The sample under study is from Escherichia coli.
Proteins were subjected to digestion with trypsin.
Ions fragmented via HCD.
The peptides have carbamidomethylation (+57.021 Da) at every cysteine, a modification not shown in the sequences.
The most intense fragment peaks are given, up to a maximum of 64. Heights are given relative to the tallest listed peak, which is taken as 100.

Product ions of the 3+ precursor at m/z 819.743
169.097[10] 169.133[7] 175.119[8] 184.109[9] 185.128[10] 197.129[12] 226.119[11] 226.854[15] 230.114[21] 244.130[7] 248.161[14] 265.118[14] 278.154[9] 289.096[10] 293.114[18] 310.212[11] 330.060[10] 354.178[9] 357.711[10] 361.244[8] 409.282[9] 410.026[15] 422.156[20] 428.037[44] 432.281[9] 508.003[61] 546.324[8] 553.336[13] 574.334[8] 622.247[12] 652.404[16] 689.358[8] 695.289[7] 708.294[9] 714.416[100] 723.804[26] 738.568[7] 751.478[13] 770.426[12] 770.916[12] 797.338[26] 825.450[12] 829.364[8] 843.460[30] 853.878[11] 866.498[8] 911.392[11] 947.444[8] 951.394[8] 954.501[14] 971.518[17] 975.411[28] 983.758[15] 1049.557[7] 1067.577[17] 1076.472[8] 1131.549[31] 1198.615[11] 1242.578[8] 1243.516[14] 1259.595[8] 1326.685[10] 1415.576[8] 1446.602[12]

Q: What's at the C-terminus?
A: Lysine (K).

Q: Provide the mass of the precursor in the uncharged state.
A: 2456.207 Da; that is (m/z − 1.00728) times 3.

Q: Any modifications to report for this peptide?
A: None.

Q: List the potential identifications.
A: DKPVIVVDGSGMQCQEPANALTK
Confidence: 99%

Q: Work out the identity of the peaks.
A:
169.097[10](PA internal) 169.133[7](PV-CO internal) 175.119[8](unassigned) 184.109[9](unassigned) 185.128[10](AL internal) 197.129[12](PV internal) 226.119[11](b2-H2O) 226.854[15](unassigned) 230.114[21](unassigned) 244.130[7](b2) 248.161[14](y2) 265.118[14](unassigned) 278.154[9](unassigned) 289.096[10](QC internal) 293.114[18](unassigned) 310.212[11](PVI internal) 330.060[10](unassigned) 354.178[9](PANA internal) 357.711[10](y7++) 361.244[8](y3) 409.282[9](PVIV internal) 410.026[15](unassigned) 422.156[20](unassigned) 428.037[44](unassigned) 432.281[9](y4) 508.003[61](unassigned) 546.324[8](y5) 553.336[13](b5) 574.334[8](unassigned) 622.247[12](unassigned) 652.404[16](b6) 689.358[8](unassigned) 695.289[7](unassigned) 708.294[9](unassigned) 714.416[100](y7) 723.804[26](unassigned) 738.568[7](unassigned) 751.478[13](b7) 770.426[12](unassigned) 770.916[12](unassigned) 797.338[26](unassigned) 825.450[12](y8-H2O) 829.364[8](unassigned) 843.460[30](y8) 853.878[11](y16++) 866.498[8](b8) 911.392[11](unassigned) 947.444[8](b18-H2O++) 951.394[8](unassigned) 954.501[14](y9-NH3) 971.518[17](y9) 975.411[28](unassigned) 983.758[15](unassigned) 1049.557[7](b11-H2O) 1067.577[17](b11) 1076.472[8](unassigned) 1131.549[31](y10) 1198.615[11](b12) 1242.578[8](y11-NH3) 1243.516[14](unassigned) 1259.595[8](y11) 1326.685[10](b13) 1415.576[8](unassigned) 1446.602[12](unassigned)

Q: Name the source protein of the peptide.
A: Uncharacterized protein YibN (yibN, P0AG29), residues 94 to 116.

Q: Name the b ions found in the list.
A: b2, b5, b6, b7, b8, b11, b12 and b13.

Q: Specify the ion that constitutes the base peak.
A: Identity of m/z 714.416: y7 - the last 7 residues (PANALTK), charge 1+.

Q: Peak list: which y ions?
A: y2, y3, y4, y5, y7, y8, y9, y10, y11 and y16.